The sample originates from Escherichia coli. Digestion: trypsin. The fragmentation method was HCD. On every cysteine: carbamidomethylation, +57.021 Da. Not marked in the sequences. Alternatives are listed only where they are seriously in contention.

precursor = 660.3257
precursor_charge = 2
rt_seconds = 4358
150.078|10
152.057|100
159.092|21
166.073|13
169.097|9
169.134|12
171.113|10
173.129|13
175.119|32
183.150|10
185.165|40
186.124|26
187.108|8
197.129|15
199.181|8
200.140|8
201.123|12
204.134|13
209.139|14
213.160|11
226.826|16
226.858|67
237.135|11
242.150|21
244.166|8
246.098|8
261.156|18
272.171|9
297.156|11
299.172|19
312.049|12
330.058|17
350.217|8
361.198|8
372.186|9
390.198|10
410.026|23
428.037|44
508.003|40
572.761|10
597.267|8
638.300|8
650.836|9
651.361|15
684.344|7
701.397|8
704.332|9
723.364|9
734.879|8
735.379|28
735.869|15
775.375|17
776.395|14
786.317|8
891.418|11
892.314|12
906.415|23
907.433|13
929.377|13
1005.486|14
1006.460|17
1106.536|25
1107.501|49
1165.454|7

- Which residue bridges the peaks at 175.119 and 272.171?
  The observed gap, 97.052, agrees with the residue mass of proline (P), 97.053.

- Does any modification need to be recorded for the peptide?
  Nope.

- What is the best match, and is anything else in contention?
  NVTVMAMDSVPR
Estimated confidence: 99%
Competing matches: nothing close

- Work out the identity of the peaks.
  175.119 y1+ | 186.124 a2+ | 272.171 y2+ | 297.156 b3-H2O+ | 704.332 y6+ | 775.375 y7+ | 906.415 y8+ | 1005.486 y9+ | 1106.536 y10+